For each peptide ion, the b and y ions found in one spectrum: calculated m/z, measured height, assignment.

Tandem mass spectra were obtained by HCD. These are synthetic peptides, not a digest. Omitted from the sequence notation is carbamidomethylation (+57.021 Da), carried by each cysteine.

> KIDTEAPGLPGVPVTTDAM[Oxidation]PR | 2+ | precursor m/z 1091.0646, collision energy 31
```text
(175.12,5%) "y1",
(242.19,4%) "b2",
(272.17,9%) "y2",
(357.21,19%) "b3",
(458.26,6%) "b4",
(490.24,34%) "y4",
(587.30,17%) "b5",
(628.82,6%) "y12 2+",
(658.34,63%) "b6",
(755.39,5%) "b7",
(807.37,7%) "y7",
(812.41,10%) "b8",
(925.50,72%) "b9",
(1003.49,57%) "y9",
(1102.56,3%) "y10",
(1159.58,5%) "y11",
(1178.64,21%) "b12",
(1256.63,100%) "y12",
(1369.71,6%) "y13",
(1426.74,7%) "y14",
(1523.79,68%) "y15",
(1594.83,10%) "y16",
(1723.87,3%) "y17",
(1824.92,4%) "y18"
```

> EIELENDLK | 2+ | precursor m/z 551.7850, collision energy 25
```text
(147.11,14%) "y1",
(243.13,34%) "b2",
(260.20,16%) "y2",
(309.66,1%) "y5 2+",
(366.20,9%) "y6 2+",
(372.18,12%) "b3",
(375.22,9%) "y3",
(430.72,10%) "y7 2+",
(485.26,2%) "b4",
(487.26,5%) "y8 2+",
(489.27,47%) "y4",
(614.30,1%) "b5",
(618.31,99%) "y5",
(731.39,80%) "y6",
(860.44,100%) "y7",
(956.46,1%) "b8",
(973.52,1%) "y8"
```

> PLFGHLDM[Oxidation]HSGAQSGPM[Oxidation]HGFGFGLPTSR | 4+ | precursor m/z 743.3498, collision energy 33
```text
(175.12,21%) "y1",
(211.14,100%) "b2",
(358.21,15%) "b3",
(460.25,57%) "y4",
(532.75,19%) "b9 2+",
(552.29,19%) "b5",
(573.34,10%) "y5",
(576.27,23%) "b10 2+",
(588.30,30%) "y11 2+",
(630.36,46%) "y6",
(636.30,8%) "y19 3+",
(640.30,18%) "b12 2+",
(644.95,9%) "b18 3+",
(663.96,15%) "b19 3+",
(665.38,12%) "b6",
(704.33,22%) "b13 2+",
(710.35,19%) "y13 2+",
(731.00,10%) "y21 3+",
(731.99,10%) "b21 3+",
(738.86,32%) "y14 2+",
(776.35,18%) "b15 2+",
(777.43,18%) "y7",
(780.40,32%) "b7",
(782.37,20%) "y15 2+",
(834.45,68%) "y8",
(871.73,13%) "y25 3+",
(898.40,12%) "b17 2+",
(910.43,22%) "y18 2+",
(920.75,31%) "y26 3+",
(927.44,12%) "b8",
(953.95,27%) "y19 2+",
(958.45,11%) "y27 3+",
(981.52,35%) "y9",
(1038.54,70%) "y10",
(1175.60,15%) "y11"
```

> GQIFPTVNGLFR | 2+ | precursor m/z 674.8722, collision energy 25
```text
(175.12,1%) "y1",
(186.09,64%) "b2",
(299.17,81%) "b3",
(322.19,2%) "y2",
(435.27,1%) "y3",
(446.24,24%) "b4",
(452.26,21%) "y8 2+",
(492.29,6%) "y4",
(525.79,23%) "y9 2+",
(543.29,2%) "b5",
(582.33,1%) "y10 2+",
(606.34,6%) "y5",
(644.34,1%) "b6",
(646.36,1%) "y11 2+",
(705.40,2%) "y6",
(743.41,2%) "b7",
(806.45,4%) "y7",
(903.50,100%) "y8",
(1027.56,1%) "b10",
(1050.57,27%) "y9",
(1163.66,9%) "y10"
```